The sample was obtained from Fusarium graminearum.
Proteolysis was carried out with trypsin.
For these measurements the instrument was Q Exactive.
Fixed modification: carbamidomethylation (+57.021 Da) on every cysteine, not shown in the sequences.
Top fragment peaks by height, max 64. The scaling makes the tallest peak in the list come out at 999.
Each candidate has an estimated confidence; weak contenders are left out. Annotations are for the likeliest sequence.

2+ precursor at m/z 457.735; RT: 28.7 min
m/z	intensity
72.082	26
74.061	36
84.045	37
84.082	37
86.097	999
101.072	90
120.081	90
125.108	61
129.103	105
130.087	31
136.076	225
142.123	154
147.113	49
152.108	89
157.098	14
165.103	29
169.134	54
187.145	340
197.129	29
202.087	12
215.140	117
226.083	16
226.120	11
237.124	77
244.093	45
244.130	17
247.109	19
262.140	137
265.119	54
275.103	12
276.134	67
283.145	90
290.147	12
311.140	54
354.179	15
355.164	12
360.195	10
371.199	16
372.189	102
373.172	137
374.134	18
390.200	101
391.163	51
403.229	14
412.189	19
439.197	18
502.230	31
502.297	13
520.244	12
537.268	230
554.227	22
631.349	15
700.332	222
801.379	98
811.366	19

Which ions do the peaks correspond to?
y1+ +K 147.113
y2+ +D 262.140
y3+ +Q 390.200
y4+ +F 537.268
y5+ +Y 700.332
y6+ +T 801.379
b2+ +LT 215.140
y1-H2O+ 129.103
y1-NH3+ 130.087
y2-H2O+ 244.130
y3-H2O+ 372.189
y3-NH3+ 373.172
y4-NH3+ 520.244
b2-H2O+ 197.129
b3-H2O+ 360.195
a2+ 187.145
int. TY-CO 237.124
int. QD 244.093
int. TY-H2O 247.109
int. TY 265.119
int. FQ 276.134
int. YF-CO 283.145
int. YF 311.140
int. FQD 391.163
int. TYF 412.189
int. YFQ 439.197
int. YFQD 554.227
immonium T 74.061
immonium Q-NH3 84.045
immonium K-NH3 84.082
immonium L/I 86.097
immonium Q 101.072
immonium F 120.081
immonium Y 136.076

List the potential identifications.
LTYFQDK - very high